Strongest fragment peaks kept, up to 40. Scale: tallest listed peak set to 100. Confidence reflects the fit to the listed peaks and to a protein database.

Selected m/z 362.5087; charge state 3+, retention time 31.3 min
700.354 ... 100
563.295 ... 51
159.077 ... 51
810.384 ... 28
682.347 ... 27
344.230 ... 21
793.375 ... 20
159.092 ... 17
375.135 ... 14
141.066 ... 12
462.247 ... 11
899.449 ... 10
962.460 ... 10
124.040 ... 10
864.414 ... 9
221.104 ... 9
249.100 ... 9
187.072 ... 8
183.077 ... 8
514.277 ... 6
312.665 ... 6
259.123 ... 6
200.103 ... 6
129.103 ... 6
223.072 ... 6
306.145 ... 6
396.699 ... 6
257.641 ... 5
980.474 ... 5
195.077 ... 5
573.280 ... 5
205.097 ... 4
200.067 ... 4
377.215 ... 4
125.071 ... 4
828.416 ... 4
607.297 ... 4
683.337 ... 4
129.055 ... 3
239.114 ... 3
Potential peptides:
1) DAAQHTRTW (secure)
Modified residues: none; Elemental formula: C46H68N16O15; Monoisotopic mass: 1084.5050 Da; Explained intensity: 59%; Cleavages seen: 7 of 8; Species: Homo sapiens; Measured neutral mass: 1084.504 Da; Residues whose order the peaks leave open: D1-A2
Assignments: a2 at 159.077, imm(W) at 159.092, b2 at 187.072, int AQ at 200.103, y1 at 205.097, int HT-H2O at 221.104, int HT at 239.114, y2 at 306.145, y3 at 462.247, y4 at 563.295, y5-H2O at 682.347, y5 at 700.354, y6 at 828.416, y7 at 899.449

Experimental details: organism=Homo sapiens. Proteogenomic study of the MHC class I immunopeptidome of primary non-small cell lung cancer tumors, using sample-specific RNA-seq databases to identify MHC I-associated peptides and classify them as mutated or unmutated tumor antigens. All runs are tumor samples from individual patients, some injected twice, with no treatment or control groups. Sample details: material: lung tumor tissue; clinical group: non-small cell lung carcinoma; extract: MHC class I immunoprecipitation (W6/32), eluted peptides. The analysis was done without digesting the sample with a protease. The experiment used orbitrap as its mass spectrometer.